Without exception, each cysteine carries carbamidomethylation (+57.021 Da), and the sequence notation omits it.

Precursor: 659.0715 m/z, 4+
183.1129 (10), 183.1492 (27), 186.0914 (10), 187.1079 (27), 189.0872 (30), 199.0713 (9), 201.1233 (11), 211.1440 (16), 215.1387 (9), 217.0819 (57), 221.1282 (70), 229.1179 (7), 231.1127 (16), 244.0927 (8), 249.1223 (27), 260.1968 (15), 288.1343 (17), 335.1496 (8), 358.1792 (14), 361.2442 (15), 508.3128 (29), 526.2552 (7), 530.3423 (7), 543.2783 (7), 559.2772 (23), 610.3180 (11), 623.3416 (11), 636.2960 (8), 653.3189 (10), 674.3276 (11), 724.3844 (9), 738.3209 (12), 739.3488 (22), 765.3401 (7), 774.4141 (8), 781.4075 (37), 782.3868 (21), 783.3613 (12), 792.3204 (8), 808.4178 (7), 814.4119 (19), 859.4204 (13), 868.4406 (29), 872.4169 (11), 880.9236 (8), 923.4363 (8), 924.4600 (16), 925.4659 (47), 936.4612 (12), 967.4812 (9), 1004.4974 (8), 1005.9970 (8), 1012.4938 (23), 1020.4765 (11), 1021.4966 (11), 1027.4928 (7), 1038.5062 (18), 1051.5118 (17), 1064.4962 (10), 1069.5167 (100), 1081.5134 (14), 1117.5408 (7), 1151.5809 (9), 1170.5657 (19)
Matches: unknown
Observed mass: 2632.257 Da

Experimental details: The proteins had been digested by trypsin. Spectra were acquired by HCD fragmentation; the instrument was Q Exactive.